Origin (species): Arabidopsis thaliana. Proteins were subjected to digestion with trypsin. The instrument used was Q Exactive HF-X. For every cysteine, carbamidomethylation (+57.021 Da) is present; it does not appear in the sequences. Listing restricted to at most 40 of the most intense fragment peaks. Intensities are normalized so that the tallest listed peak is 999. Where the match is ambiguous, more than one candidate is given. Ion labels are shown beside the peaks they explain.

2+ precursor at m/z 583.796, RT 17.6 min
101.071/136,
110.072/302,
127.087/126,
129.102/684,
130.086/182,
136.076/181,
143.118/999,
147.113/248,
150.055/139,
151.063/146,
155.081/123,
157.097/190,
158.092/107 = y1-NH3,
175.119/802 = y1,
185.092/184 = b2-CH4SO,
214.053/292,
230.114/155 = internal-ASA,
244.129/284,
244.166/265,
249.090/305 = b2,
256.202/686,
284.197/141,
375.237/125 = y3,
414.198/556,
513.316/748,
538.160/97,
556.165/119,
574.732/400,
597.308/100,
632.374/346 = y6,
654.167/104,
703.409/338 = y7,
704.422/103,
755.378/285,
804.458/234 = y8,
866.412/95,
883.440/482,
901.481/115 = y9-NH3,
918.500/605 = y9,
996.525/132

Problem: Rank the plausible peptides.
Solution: TM(ox)NTASAVTVR - secure

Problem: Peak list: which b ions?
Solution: b2.

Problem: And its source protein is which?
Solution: Large ribosomal subunit protein eL43z (RPL37AB, Q9SRK6), residues 70 to 80 (not unique: other genes encoding it, 3).

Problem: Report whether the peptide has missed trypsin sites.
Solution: Count: 0.